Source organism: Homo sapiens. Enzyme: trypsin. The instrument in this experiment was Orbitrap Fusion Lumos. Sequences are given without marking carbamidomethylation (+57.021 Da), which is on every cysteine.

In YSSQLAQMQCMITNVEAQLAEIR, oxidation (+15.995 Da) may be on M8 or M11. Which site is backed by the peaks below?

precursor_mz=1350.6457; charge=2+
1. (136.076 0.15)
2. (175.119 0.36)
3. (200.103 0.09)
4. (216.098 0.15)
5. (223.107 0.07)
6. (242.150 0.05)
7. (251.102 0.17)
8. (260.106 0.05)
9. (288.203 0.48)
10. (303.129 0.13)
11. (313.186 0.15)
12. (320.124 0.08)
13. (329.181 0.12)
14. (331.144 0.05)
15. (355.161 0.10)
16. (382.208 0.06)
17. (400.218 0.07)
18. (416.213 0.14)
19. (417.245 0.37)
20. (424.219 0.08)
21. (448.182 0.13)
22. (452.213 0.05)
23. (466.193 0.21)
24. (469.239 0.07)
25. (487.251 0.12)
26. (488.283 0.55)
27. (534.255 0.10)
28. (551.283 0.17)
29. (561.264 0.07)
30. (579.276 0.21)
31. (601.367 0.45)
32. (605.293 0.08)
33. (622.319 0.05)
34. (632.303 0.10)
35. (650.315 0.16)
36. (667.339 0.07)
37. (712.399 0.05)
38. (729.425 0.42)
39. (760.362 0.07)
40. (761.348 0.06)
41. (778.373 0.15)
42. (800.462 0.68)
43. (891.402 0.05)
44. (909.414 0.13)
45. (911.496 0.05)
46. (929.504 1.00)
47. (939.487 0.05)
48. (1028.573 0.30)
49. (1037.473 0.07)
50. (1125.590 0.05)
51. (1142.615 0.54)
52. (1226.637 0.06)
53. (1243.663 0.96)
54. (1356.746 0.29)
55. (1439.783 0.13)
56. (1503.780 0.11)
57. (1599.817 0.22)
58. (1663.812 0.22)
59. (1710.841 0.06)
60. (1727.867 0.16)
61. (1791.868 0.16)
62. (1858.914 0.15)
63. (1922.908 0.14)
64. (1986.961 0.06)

The fragment evidence, b8 at 909.414, y14 at 1663.812 and y15 at 1791.868, agrees with M11 but not with M8. The site turns out to be M11: YSSQLAQMQCM(+15.99)ITNVEAQLAEIR.

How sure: near certain, 99%
Assignments:
  929.504 y8
  1243.663 y11
  800.462 y7
  488.283 y4
  1142.615 y10
  288.203 y2
  601.367 y5
  729.425 y6
  417.245 y3
  175.119 y1
  1028.573 y9
  1356.746 y12
  1599.817 y14-CH4SO
  1663.812 y14
  466.193 b4
  579.276 b5
  551.283 a5
  251.102 b2
  1727.867 y15-CH4SO
  1791.868 y15
  650.315 b6
  216.098 internal-SQ
  1858.914 y16-CH4SO
  778.373 b7
  136.076 immonium Y
  313.186 internal-QLA
  416.213 internal-SSQL
  1922.908 y16
  1439.783 y13-CH4SO
  448.182 b4-H2O
  909.414 b8
  303.129 internal-SSQ
  329.181 internal-SQL
  1503.780 y13
  632.303 b6-H2O
  200.103 internal-AQ
  320.124 b3-H2O
  223.107 a2
  760.362 b7-H2O
  400.218 y3-NH3
  1037.473 b9
  561.264 b5-H2O
  761.348 b7-NH3
  1226.637 y11-NH3
  1986.961 y17-CH4SO
  622.319 a6
  712.399 y6-NH3
  331.144 internal-AQM
  260.106 internal-QM
  242.150 internal-QL
  1125.590 y10-NH3
  911.496 y8-H2O
  891.402 b8-H2O